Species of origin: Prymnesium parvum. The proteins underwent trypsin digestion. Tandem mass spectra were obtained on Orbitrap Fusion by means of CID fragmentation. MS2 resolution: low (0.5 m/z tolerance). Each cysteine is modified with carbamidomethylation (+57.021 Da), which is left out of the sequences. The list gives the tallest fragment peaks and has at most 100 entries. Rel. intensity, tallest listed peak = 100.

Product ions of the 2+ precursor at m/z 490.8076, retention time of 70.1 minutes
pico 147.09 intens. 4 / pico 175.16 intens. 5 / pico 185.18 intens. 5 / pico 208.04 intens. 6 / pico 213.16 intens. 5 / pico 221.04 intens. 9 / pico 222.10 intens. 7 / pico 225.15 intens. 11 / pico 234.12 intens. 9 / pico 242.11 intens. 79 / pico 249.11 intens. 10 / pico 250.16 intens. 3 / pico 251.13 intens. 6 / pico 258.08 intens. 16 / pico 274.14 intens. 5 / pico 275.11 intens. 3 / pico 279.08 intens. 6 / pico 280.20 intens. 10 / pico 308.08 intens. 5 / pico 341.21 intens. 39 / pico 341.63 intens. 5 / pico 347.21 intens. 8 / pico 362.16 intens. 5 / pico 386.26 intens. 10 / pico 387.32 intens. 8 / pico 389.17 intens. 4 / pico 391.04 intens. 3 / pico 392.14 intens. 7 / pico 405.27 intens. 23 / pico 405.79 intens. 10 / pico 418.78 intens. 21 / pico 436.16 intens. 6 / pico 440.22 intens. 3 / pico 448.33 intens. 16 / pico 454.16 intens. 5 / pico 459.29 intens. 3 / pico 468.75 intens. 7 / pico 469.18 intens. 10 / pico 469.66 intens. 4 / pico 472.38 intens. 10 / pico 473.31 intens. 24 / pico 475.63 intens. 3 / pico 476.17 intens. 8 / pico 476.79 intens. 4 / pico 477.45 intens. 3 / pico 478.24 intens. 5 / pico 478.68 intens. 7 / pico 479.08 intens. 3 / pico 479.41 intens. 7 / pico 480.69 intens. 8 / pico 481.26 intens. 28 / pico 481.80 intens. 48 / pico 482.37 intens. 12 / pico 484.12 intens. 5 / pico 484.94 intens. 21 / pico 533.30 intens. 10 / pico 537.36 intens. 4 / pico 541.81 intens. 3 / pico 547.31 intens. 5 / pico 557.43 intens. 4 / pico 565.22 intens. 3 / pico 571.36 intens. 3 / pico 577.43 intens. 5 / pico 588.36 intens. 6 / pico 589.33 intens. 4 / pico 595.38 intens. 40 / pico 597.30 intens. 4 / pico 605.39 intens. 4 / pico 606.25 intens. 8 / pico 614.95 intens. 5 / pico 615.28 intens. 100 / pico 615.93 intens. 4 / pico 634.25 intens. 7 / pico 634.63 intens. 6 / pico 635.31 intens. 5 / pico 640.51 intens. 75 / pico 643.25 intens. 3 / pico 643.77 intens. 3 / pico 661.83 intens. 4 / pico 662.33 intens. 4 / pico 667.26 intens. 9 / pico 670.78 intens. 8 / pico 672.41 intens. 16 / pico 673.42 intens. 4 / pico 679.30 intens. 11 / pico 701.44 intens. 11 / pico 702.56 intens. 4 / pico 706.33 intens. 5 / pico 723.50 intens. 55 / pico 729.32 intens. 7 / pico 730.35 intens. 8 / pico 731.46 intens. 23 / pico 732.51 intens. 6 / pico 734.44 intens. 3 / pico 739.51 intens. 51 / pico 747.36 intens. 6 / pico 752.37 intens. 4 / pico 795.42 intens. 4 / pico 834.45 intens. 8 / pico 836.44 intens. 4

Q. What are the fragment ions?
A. y1 at 147.09, y2 at 234.12, y3 at 347.21, y6 at 640.51, y7 at 739.51, b2 at 242.11, b3 at 341.21, b5 at 537.36, b7 at 747.36, b8 at 834.45, b2-NH3 at 225.15, parent-H2O++ at 481.80

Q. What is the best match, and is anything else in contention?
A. LQVPVPLSK [0.99]

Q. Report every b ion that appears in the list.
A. b2, b3, b5, b7 and b8.

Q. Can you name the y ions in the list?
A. y1, y2, y3, y6 and y7.